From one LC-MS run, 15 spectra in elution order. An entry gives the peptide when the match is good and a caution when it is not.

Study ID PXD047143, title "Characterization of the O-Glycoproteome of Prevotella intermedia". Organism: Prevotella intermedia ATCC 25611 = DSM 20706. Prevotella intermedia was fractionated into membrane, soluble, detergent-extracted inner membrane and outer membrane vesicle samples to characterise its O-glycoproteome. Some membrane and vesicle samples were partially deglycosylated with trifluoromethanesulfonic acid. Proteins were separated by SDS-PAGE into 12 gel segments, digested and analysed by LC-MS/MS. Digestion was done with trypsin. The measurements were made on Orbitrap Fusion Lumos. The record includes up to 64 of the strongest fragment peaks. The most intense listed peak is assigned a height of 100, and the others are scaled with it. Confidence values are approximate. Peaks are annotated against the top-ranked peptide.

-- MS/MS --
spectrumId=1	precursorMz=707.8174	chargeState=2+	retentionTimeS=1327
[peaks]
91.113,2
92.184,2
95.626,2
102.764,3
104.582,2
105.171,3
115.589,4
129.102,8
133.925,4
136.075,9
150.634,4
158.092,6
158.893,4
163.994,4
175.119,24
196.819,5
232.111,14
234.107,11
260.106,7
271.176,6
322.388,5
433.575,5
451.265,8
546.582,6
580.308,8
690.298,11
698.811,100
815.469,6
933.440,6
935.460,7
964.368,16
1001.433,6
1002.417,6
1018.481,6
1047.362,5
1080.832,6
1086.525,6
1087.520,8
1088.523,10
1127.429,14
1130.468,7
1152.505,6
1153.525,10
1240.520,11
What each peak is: y1 +R at 175.12, y3 +YL at 451.27, y4 +E at 580.31, y7 +M(diox)EE at 1001.43, y8 +E at 1130.47, b7 at 964.37, b8 +Y at 1127.43, b9 +L at 1240.52, y1-NH3 at 158.09, y2-NH3 at 271.18, precursor-H2O++ at 698.81, imm(Y) at 136.08
Call: QREM(diox)EEEYLR 85%; alternatively anything else 15%
Formula: C57H91N17O23S; Monoisotopic mass: 1413.6194 Da; Error: +0.6 ppm; Explained intensity: 53%; Measured neutral mass: 1413.620 Da

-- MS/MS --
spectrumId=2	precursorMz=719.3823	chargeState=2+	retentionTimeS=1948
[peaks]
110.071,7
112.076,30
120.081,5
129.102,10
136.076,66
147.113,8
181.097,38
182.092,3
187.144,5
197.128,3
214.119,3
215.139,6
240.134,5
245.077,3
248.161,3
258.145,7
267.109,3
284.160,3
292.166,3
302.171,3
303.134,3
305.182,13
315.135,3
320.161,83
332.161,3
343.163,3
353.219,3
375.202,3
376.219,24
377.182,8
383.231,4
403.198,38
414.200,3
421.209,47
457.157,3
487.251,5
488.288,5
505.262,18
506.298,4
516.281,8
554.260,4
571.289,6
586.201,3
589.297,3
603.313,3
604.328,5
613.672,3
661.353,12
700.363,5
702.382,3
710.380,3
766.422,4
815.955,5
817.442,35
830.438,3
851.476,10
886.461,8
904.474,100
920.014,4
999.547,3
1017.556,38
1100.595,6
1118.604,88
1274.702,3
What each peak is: y1 +K at 147.11, y2 +T at 248.16, y3 +G at 305.18, y4 +A at 376.22, y5 +E at 505.26, y6 +V at 604.33, y7 +G at 661.35, y9 +VG at 817.44, y10 +S at 904.47, y11 +I at 1017.56, y12 +T at 1118.60, y13 +K(fo) at 1274.70, b2 +YK(fo) at 320.16, b3 +T at 421.21, y1-H2O at 129.10, y5-H2O at 487.25, y8-H2O at 700.36, y10-H2O at 886.46, y11-H2O at 999.55, y12-H2O at 1100.60, b2-NH3 at 303.13, b3-H2O at 403.20, b4-H2O at 516.28, b5-H2O at 603.31, b6-H2O at 702.38, a2 at 292.17, precursor-H2O++ at 710.38, internal TI-CO at 187.14, internal TI-H2O at 197.13, internal VGG at 214.12, internal TI at 215.14, internal K(fo)T-H2O at 240.13, internal K(fo)T at 258.15, internal TIS-H2O at 284.16, internal TIS at 302.17, internal GGVE at 343.16, imm(Y) at 136.08
Call: YK(fo)TISVGGVEAGTK 90%
Formula: C63H104N16O22; Monoisotopic mass: 1436.7511 Da; Error: -0.7 ppm; Explained intensity: 80%; Measured neutral mass: 1436.750 Da

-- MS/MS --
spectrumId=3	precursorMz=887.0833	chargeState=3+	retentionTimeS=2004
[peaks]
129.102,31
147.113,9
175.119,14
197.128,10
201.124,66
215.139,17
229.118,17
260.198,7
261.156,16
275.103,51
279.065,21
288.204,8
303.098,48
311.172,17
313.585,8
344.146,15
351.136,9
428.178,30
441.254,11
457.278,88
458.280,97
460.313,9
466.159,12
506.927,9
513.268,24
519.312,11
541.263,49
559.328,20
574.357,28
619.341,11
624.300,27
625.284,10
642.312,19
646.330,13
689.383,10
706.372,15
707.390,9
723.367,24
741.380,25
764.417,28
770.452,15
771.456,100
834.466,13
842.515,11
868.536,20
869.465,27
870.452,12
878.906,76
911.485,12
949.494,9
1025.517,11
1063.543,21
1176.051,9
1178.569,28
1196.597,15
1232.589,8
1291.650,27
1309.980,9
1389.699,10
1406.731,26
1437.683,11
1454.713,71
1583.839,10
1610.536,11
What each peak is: y1 +K at 147.11, y2 +L at 260.20, y5 +GTT at 519.31, y7 +TS at 707.39, y8 +G at 764.42, y9 +F at 911.49, y10 +N at 1025.52, y10++ at 513.27, y12 +GN at 1196.60, y14 +PI at 1406.73, b2 +DI at 229.12, b3 +D at 344.15, y1-H2O at 129.10, y7-H2O at 689.38, y12-H2O at 1178.57, y13-H2O at 1291.65, y13-H2O++ at 646.33, y14-NH3 at 1389.70, a2 at 201.12
Call: DIDM(ox)SSVN(deam)NMKPIGNNFGTSGTTLK selected as M+1 45%; alternatively DIDM(ox)SSVNN(deam)MKPIGNNFGTSGTTLK selected as M+1 45%
Measured neutral mass: 2658.228 Da (M+1 peak)

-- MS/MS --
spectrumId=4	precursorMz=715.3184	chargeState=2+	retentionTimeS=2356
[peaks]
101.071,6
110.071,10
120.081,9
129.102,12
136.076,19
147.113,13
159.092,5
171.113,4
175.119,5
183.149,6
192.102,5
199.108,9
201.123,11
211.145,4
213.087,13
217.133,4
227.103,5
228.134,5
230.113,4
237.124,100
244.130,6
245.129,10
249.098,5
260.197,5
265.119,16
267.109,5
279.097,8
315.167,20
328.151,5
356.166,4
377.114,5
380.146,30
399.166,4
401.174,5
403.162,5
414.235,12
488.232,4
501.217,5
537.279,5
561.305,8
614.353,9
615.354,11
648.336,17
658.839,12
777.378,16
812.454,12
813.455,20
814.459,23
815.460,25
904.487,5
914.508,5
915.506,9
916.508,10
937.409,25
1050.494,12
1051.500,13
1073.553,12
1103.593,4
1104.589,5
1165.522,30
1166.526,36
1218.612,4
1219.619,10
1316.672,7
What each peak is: y1 +K at 147.11, y2 +N(-nh3) at 244.13, y3 +A at 315.17, y4 +V at 414.24, y5 +F at 561.31, y6 +S at 648.34, y7 +E at 777.38, y8 +C(cam) at 937.41, y9 +L at 1050.49, y10 +D at 1165.52, b2 +TY at 265.12, b3 +D at 380.15, y1-H2O at 129.10, y2-NH3 at 227.10, a2 at 237.12, internal VA at 171.11, internal YD at 279.10, internal C(cam)ES at 377.11, internal LC(cam)E at 403.16, imm(F) at 120.08, imm(Y) at 136.08, y9 isotope at 1051.50, y10 isotope at 1166.53
Call: TYDLC(cam)ESFVAN(-nh3)K 75%; alternatively anything else 25%
Measured neutral mass: 1428.622 Da

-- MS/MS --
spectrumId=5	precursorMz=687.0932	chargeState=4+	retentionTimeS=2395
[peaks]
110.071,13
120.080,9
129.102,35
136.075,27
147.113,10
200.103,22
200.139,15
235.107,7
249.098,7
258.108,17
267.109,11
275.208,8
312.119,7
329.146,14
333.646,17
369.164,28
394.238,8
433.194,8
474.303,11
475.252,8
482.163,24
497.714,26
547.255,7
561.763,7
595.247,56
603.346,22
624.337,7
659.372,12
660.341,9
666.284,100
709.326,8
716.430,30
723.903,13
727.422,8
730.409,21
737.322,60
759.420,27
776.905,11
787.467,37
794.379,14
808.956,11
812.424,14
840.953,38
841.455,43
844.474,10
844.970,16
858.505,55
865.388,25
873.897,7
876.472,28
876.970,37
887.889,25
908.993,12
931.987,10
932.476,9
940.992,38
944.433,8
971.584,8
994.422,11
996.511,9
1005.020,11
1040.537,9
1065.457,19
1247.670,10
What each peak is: y1 +K at 147.11, y2 +K at 275.21, y4 +QA at 474.30, y5 +E at 603.35, y6 +L at 716.43, y7 +A at 787.47, y7++ at 394.24, y8 +A at 858.51, y9 +L at 971.58, y1-H2O at 129.10, imm(H) at 110.07, imm(Y) at 136.08
Call: HN(deam)DEIAAQEAYAAKMELAALEQAKK selected as M+1 80%; alternatively HNDEIAAQ(deam)EAYAAKMELAALEQAKK selected as M+1 10%
Measured neutral mass: 2744.344 Da (M+1 peak)

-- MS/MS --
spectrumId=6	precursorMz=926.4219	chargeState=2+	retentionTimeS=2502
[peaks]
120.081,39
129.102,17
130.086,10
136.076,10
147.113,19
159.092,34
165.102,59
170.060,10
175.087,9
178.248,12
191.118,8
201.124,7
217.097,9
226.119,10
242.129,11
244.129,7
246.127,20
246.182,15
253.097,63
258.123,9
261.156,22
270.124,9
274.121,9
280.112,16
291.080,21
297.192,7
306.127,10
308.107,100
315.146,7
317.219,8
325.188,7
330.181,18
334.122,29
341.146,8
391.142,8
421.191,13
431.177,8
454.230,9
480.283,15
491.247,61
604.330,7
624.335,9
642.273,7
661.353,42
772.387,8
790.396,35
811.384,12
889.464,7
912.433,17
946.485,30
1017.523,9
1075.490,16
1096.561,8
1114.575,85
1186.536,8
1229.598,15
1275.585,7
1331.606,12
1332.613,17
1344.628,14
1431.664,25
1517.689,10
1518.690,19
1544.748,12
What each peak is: y1 +K at 147.11, y2 +N at 261.16, y4 +SE(me) at 491.25, y5 +I at 604.33, y6 +G at 661.35, y7 +E at 790.40, y8 +V at 889.46, y9 +G at 946.49, y10 +A at 1017.52, y11 +P at 1114.58, y12 +D at 1229.60, y13 +D at 1344.63, y14 +S at 1431.66, y15 +L at 1544.75, b2 +FC(cam) at 308.11, b3 +L at 421.19, y1-H2O at 129.10, y1-NH3 at 130.09, y2-NH3 at 244.13, y7-H2O at 772.39, y11-H2O at 1096.56, a2 at 280.11, internal LS at 201.12, internal PAG at 226.12, internal C(cam)L-CO at 246.13, internal C(cam)L at 274.12, internal PAGV at 325.19, internal DPAG at 341.15, internal LSDD at 431.18, internal PAGVE at 454.23, imm(F) at 120.08
Call: FC(cam)LSDDPAGVEGISE(me)NK 90%
Formula: C78H122N20O30S; Monoisotopic mass: 1850.8356 Da; Error: -3.5 ppm; Explained intensity: 57%; Measured neutral mass: 1850.829 Da

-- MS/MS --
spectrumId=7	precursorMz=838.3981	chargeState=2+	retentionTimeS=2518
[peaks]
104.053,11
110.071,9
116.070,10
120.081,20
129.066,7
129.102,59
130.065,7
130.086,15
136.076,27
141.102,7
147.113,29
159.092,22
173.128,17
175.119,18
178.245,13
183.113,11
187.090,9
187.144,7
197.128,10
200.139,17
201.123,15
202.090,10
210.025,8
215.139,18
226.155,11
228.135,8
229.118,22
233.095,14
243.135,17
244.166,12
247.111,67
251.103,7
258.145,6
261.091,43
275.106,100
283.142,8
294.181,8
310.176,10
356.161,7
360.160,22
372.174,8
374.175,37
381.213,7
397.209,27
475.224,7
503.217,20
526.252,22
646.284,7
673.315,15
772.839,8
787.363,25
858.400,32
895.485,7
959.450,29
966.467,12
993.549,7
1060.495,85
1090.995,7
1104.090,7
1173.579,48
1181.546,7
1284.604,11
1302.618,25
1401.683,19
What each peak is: y1 +K at 147.11, y2 +Y at 310.18, y3 +S at 397.21, y4 +E at 526.25, y5 +F at 673.32, y6 +N at 787.36, y7 +A at 858.40, y8 +T at 959.45, y9 +T at 1060.50, y10 +I at 1173.58, y11 +E at 1302.62, y12 +V at 1401.68, b2 +ME(me) at 275.11, b3 +V at 374.18, b4 +E at 503.22, y1-H2O at 129.10, y1-NH3 at 130.09, y11-H2O at 1284.60, b3-H2O at 356.16, a2 at 247.11, a4 at 475.22, internal IT-CO at 187.14, internal IT-H2O at 197.13, internal VE-CO at 201.12, internal IT at 215.14, internal VE at 229.12, internal E(me)V at 243.14, internal SY at 251.10, internal E(me)VE at 372.17, imm(M) at 104.05, imm(F) at 120.08, imm(Y) at 136.08
Call: ME(me)VEITTANFESYK 85%; alternatively anything else 15%
Formula: C74H114N16O26S; Monoisotopic mass: 1674.7811 Da; Error: +0.3 ppm; Explained intensity: 70%; Measured neutral mass: 1674.782 Da

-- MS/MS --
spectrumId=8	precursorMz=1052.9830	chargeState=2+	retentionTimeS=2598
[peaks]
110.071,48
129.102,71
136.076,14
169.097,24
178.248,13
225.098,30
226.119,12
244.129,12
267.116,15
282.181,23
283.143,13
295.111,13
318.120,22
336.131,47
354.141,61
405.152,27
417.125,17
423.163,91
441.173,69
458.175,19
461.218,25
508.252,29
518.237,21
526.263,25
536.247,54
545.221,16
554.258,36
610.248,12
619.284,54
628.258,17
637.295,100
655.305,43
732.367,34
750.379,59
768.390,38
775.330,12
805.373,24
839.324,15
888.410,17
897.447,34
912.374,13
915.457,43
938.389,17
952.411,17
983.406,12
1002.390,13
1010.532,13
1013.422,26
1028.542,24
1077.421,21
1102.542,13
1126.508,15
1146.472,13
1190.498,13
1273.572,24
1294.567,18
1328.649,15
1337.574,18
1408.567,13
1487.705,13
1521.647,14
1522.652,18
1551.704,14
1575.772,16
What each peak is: y9 at 1077.42, y10 +I at 1190.50, y11 +F at 1337.57, y13 +TI at 1551.70, b3 +ESH at 354.14, b4 +S at 441.17, b5 +I at 554.26, b6 +T at 655.31, b7 +I at 768.39, b8 +F at 915.46, b9 +I at 1028.54, y8-H2O at 1002.39, y9-CH4SO at 1013.42, y10-CH4SO at 1126.51, y11-CH4SO at 1273.57, y13-CH4SO at 1487.71, b3-H2O at 336.13, b4-H2O at 423.16, b5-H2O at 536.25, b6-H2O at 637.30, b7-H2O at 750.38, b8-H2O at 897.45, b9-H2O at 1010.53, a5 at 526.26, internal SH at 225.10, internal DK at 244.13, internal M(ox)F-CO at 267.12, internal M(ox)F at 295.11, internal GEDD at 417.13, internal M(ox)FY at 458.18, imm(H) at 110.07, imm(Y) at 136.08
Call: ESHSITIFIGEDDKM(ox)FYG 90%
Formula: C94H137N21O32S; Monoisotopic mass: 2103.9459 Da; Error: +2.6 ppm; Explained intensity: 62%; Measured neutral mass: 2103.951 Da

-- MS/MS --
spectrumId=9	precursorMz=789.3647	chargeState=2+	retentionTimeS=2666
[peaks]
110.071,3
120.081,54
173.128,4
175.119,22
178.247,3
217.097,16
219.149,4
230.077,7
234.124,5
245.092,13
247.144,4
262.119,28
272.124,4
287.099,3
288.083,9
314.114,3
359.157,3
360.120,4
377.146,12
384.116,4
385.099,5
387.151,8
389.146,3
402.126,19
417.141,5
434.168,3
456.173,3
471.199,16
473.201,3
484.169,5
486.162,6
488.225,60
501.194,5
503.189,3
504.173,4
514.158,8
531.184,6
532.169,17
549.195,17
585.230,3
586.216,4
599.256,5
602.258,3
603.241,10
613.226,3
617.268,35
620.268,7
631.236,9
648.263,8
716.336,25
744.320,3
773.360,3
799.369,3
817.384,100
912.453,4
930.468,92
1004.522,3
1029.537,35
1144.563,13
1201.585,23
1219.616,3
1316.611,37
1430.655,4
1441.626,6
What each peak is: y1 +R at 175.12, y5 at 716.34, y6 +T at 817.38, y7 +I at 930.47, y8 +V at 1029.54, y9 +D at 1144.56, y10 +G at 1201.59, y11 +D at 1316.61, y12 +N at 1430.66, b2 +FN at 262.12, b3 +D at 377.15, b4 +G at 434.17, b5 +D at 549.20, b6 +V at 648.26, y6-H2O at 799.37, y7-H2O at 912.45, b2-NH3 at 245.09, b3-NH3 at 360.12, b4-NH3 at 417.14, b5-H2O at 531.18, b5-NH3 at 532.17, b6-NH3 at 631.24, b7-NH3 at 744.32, a2 at 234.12, a6 at 620.27, internal ND at 230.08, internal GDV at 272.12, internal NDG at 287.10, internal DGD at 288.08, internal DGDV at 387.15, internal NDGD at 402.13, imm(F) at 120.08
Call: FNDGDVITEEPWR 75%; alternatively anything else 25%
Measured neutral mass: 1576.715 Da

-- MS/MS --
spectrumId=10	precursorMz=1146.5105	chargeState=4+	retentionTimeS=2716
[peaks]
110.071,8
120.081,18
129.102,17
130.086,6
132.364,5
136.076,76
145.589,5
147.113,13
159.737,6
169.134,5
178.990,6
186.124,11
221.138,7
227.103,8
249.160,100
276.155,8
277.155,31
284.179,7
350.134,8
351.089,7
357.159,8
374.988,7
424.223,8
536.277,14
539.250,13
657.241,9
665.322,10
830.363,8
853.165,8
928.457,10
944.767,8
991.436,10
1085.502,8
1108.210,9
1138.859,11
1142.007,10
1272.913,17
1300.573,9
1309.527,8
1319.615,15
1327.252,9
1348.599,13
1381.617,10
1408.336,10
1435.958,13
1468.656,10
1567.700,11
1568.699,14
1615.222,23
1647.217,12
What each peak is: y1 +K at 147.11, y2 +E at 276.16, y4 +M(ox)L at 536.28, y5 +E at 665.32, y7 +YY at 991.44, y12 at 1567.70, y24++ at 1468.66, b2 +YI at 277.16, b3 +F at 424.22, b4 +D at 539.25, y1-H2O at 129.10, y1-NH3 at 130.09, a2 at 249.16, internal GK at 186.12, internal DYA at 350.13, internal PC(cam)V at 357.16, imm(H) at 110.07, imm(F) at 120.08, imm(Y) at 136.08, y12 isotope at 1568.70
Call: YIFDYADSQGKPC(cam)VINFSEGGHQDFHGYDQLYYEM(ox)LEK selected as M+3 75%; alternatively YIFDYADSQGKPC(cam)VINFSEGGHQDFHGYDQ(deam)LYYEM(ox)LEK selected as M+2 10%; alternatively anything else 15%
A deamidated peptide is hard to tell from a heavier isotope of the unmodified one.
Measured neutral mass: 4582.013 Da (M+3 peak)

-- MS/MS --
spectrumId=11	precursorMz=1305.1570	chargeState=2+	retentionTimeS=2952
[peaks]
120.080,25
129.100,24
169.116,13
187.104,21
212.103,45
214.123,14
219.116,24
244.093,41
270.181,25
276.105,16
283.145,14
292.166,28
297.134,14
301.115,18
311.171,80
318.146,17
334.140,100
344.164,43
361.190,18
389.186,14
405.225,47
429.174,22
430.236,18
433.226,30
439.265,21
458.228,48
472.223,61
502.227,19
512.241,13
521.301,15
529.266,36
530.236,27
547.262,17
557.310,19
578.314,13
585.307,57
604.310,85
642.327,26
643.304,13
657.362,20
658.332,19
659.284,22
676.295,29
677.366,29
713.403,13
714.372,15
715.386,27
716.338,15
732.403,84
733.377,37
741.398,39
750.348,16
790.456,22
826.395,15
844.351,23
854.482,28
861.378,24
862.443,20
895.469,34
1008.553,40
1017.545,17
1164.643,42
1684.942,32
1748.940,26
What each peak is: y6 at 604.31, y7 +K at 732.40, y8 +Y at 895.47, y9 +L at 1008.55, y11 +GV at 1164.64, y16 at 1748.94, b2 +FA at 219.12, b3 +D at 334.14, b6 +VNE at 676.30, b8 +GQ at 861.38, y16-CH4SO at 1684.94, b8-NH3 at 844.35, internal IGV at 270.18, internal NEG at 301.12, internal PNV at 311.17, internal PVM(ox) at 344.16, internal NVF at 361.19, internal M(ox)QI at 389.19, internal NEGQ at 429.17, internal KPNV at 439.27, internal QPVM(ox) at 472.22, internal PVM(ox)QI at 585.31, internal PVM(ox)QIG at 642.33, imm(F) at 120.08
Call: FADVNEGQPVM(ox)QIGVLYKPNVFAG 90%
Formula: C119H181N29O35S; Monoisotopic mass: 2608.2996 Da; Error: -0.0 ppm; Explained intensity: 51%; Measured neutral mass: 2608.299 Da

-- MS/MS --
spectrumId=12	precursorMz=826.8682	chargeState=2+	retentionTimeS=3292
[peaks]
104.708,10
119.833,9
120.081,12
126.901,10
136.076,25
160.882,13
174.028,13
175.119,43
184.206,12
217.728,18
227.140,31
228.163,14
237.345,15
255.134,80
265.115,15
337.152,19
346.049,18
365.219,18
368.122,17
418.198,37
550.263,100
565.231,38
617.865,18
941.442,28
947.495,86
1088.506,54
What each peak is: y1 +R at 175.12, y4 +PYD at 550.26, y7 +DYL at 941.44, y8 +F at 1088.51, b2 +(+26)-LD at 255.13, b3 +Y at 418.20, b4 +M(ox) at 565.23, a2 at 227.14, imm(F) at 120.08, imm(Y) at 136.08
Call: (+26)-LDYM(ox)FDYLPYDR 90%
Monoisotopic mass: 1651.7228 Da; Error: -0.6 ppm; Explained intensity: 59%; Measured neutral mass: 1651.722 Da

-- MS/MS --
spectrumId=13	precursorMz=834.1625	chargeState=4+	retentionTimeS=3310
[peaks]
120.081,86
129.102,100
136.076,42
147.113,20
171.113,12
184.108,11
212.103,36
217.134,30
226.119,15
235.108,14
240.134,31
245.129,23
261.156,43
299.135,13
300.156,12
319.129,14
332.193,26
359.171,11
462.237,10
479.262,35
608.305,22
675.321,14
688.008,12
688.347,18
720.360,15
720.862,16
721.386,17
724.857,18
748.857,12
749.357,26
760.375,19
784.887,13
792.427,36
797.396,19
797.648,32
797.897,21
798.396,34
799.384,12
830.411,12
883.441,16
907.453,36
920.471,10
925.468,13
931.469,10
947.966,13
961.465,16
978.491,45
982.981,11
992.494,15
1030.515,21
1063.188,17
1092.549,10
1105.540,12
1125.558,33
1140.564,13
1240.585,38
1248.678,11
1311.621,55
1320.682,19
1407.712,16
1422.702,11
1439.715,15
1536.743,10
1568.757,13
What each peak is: y1 +K at 147.11, y2 +N at 261.16, y3 +A at 332.19, y4 +F at 479.26, y4++ at 240.13, y5 +E at 608.31, y6 +L at 721.39, y7 +A at 792.43, y8 +D at 907.45, y9 +A at 978.49, y10 +F at 1125.56, y11 +D at 1240.59, y12 +A at 1311.62, y13 +K at 1439.72, y13++ at 720.36, y14 +E at 1568.76, y14++ at 784.89, y27+++ at 992.49, y28+++ +N at 1030.52, y29++++ +P at 797.40, b2 +FP at 245.13, b3 +N at 359.17, b14++ at 798.40, b16++ +AV at 883.44, b17++ +E at 947.97, b29+++ at 1063.19, y1-H2O at 129.10, y4-NH3 at 462.24, y9-NH3 at 961.47, y13-NH3 at 1422.70, y21-H2O++ at 1105.54, y28-NH3++ at 1536.74, b12-H2O++ at 688.35, a2 at 217.13, internal AV at 171.11, internal PN-CO at 184.11, internal PN at 212.10, internal PNS at 299.14, internal AVE at 300.16, imm(F) at 120.08, imm(Y) at 136.08, y13++ isotope at 720.86, y29++++ isotope at 797.65, y29++++ 2nd isotope at 797.90
Call: FPNSE(me)YIAR(me)VGMMAAVEKADFADALEFANK 40%; alternatively FPNSE(me)YIARVGMMAAVE(me)KADFADALEFANK 10%; alternatively anything else 50%
The site of the modification is ambiguous.
Measured neutral mass: 3332.621 Da

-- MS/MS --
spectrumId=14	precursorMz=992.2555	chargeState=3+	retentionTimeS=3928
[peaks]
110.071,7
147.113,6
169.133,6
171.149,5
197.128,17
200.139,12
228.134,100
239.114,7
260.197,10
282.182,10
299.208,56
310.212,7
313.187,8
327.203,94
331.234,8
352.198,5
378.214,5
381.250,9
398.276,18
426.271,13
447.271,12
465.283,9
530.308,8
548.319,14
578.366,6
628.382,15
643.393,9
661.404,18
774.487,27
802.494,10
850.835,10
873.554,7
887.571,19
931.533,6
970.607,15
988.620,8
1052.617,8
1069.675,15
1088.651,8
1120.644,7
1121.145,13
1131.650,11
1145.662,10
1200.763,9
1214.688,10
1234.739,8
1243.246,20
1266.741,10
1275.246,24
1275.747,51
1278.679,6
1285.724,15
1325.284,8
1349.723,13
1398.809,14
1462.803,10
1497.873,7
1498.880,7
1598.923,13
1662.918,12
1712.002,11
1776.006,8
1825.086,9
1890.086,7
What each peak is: y1 +K at 147.11, y2 +L at 260.20, y3 +A at 331.23, y6 +RW(ox)L at 802.49, y7 +E at 931.53, y9 +SI at 1131.65, y10 +M(ox) at 1278.68, y11 +A at 1349.72, y12 +L at 1462.80, y14 +TV at 1662.92, y15 +L at 1776.01, y19++ at 1120.64, y22++ +PVI at 1275.25, b3 +GGI at 228.13, b4 +V at 327.20, b5 +V at 426.27, y10-CH4SO at 1214.69, y11-CH4SO at 1285.72, y12-CH4SO at 1398.81, y13-CH4SO at 1497.87, y14-CH4SO at 1598.92, y15-CH4SO at 1712.00, y16-CH4SO at 1825.09, y19-CH4SO++ at 1088.65, y22-CH4SO++ at 1243.25, y22-NH3++ at 1266.74, a3 at 200.14, a4 at 299.21, a5 at 398.28, internal PVI at 310.21, internal IHT at 352.20, internal PVIH at 447.27, internal IHTL at 465.28, internal PVIHT at 548.32, internal PVIHTL at 661.40, imm(H) at 110.07, y19++ isotope at 1121.15, y22++ isotope at 1275.75, y13-CH4SO isotope at 1498.88
Call: GGIVVPVIHTLLLTVLAM(ox)SIERW(ox)LALK 70%; alternatively anything else 30%
Measured neutral mass: 2973.745 Da

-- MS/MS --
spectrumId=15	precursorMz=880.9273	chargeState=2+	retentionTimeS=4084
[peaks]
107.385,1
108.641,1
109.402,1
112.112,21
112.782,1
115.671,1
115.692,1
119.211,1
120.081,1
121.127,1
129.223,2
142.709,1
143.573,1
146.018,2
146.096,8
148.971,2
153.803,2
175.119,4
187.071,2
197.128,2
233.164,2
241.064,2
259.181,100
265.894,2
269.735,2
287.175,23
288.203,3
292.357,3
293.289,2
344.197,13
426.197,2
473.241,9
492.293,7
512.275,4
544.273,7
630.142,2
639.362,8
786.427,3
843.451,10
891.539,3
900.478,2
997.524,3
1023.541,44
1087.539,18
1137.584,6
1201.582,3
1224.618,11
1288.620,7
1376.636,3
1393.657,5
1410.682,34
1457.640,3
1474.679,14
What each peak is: y1 +R at 175.12, y2 +I at 288.20, y4 +GF at 492.29, y5 +F at 639.36, y6 +F at 786.43, y7 +G at 843.45, y9 +PM(ox) at 1087.54, y9++ at 544.27, y10 +N at 1201.58, y11 +S at 1288.62, y13 +GE at 1474.68, b2 +(+26)-FI at 287.18, b3 +G at 344.20, b4 +E at 473.24, y9-CH4SO at 1023.54, y9-CH4SO++ at 512.28, y10-CH4SO at 1137.58, y11-CH4SO at 1224.62, y13-CH4SO at 1410.68, y13-NH3 at 1457.64, a1 at 146.10, a2 at 259.18, internal GE at 187.07, imm(F) at 120.08
Call: (+26)-FIGESNPM(ox)GFFGFIR 85%; alternatively anything else 15%
Monoisotopic mass: 1759.8392 Da; Error: +0.5 ppm; Explained intensity: 82%; Measured neutral mass: 1759.840 Da